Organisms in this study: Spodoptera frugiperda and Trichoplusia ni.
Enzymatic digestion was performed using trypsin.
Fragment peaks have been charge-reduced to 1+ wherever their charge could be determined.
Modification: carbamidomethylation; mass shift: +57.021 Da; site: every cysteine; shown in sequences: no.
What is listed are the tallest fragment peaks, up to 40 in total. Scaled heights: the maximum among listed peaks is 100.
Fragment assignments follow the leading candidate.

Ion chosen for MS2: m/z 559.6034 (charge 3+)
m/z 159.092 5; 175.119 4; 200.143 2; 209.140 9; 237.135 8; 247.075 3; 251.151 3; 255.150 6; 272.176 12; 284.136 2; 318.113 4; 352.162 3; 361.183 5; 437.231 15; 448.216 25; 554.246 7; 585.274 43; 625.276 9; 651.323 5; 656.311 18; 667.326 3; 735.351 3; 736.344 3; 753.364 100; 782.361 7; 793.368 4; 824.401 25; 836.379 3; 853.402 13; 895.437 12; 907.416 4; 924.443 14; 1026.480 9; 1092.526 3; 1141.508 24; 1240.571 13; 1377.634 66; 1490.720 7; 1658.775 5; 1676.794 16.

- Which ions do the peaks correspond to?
  175.119 (y1) | 361.183 (y3) | 448.216 (y4) | 585.274 (y5) | 656.311 (y6) | 753.364 (y7) | 824.401 (y8) | 895.437 (y9) | 1026.480 (y10) | 1141.508 (y11) | 1240.571 (y12) | 1377.634 (y13) | 1490.720 (y14) | 437.231 (b3) | 651.323 (b5) | 782.361 (b6) | 853.402 (b7) | 924.443 (b8) | 1092.526 (b10) | 284.136 (y5-18^2) | 735.351 (y7-18) | 736.344 (y7-17) | 272.176 (a2) | 1676.794 (p) | 209.140 (int. HV-28) | 237.135 (int. HV) | 247.075 (int. DM) | 251.151 (int. LH) | 318.113 (int. DMA) | 352.162 (int. HVD) | 159.092 (immonium W)

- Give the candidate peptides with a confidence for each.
  1. WLHVDMAAPAHSGER [very strong, 99%]

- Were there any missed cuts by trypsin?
  Count: 0.

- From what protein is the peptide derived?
  Probable aminopeptidase NPEPL1 isoform X1 (LOC113494458, A0A7E5VJU0, Trichoplusia ni), residues 506 to 520.

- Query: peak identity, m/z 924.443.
  m/z 924.443 is due to b8, that is, the first 8 residues (WLHVDMAA), charge 1+.